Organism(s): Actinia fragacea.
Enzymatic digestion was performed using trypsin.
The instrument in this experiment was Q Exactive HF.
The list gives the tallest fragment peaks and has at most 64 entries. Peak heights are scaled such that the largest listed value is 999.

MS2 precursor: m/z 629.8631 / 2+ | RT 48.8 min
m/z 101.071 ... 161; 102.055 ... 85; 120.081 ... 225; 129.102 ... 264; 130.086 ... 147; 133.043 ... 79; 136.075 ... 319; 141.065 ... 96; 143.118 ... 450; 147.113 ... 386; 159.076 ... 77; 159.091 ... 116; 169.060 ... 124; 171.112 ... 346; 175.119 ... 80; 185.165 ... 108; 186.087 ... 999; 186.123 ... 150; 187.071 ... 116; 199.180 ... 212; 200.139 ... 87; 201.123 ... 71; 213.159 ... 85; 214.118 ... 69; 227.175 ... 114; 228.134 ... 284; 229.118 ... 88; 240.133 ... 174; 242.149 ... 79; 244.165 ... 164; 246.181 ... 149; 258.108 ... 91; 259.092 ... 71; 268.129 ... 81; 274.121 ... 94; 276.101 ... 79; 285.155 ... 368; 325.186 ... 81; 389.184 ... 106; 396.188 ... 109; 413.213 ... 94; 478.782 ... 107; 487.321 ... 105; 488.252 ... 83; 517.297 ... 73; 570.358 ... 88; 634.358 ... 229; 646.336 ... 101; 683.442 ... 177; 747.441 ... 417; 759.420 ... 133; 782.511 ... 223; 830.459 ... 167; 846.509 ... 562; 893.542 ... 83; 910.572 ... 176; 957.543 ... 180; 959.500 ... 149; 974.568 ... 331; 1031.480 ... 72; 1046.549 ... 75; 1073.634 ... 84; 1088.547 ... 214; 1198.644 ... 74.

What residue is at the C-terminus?
Lysine (K)

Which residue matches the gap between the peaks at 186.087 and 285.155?
The gap equals 99.068 and corresponds to valine (V), which has a residue mass of 99.068.

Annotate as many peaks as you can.
m/z 186.087: b2
m/z 846.509: y7
m/z 747.441: y6
m/z 147.113: y1
m/z 285.155: b3
m/z 974.568: y8
m/z 129.102: y1-18
m/z 634.358: y5
m/z 782.511: y7-64
m/z 957.543: y8-17
m/z 683.442: y6-64
m/z 910.572: y8-64
m/z 101.071: immonium Q
m/z 246.181: y2
m/z 130.086: y1-17
m/z 169.060: b2-17
m/z 396.188: b4-17
m/z 389.184: LM(ox)Q internal
m/z 487.321: y4
m/z 413.213: b4
m/z 570.358: y5-64
m/z 1073.634: y9
m/z 488.252: QVLM(ox) internal
m/z 268.129: b3-17

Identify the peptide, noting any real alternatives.
- ANVQVLM(ox)QIVK, probability 0.99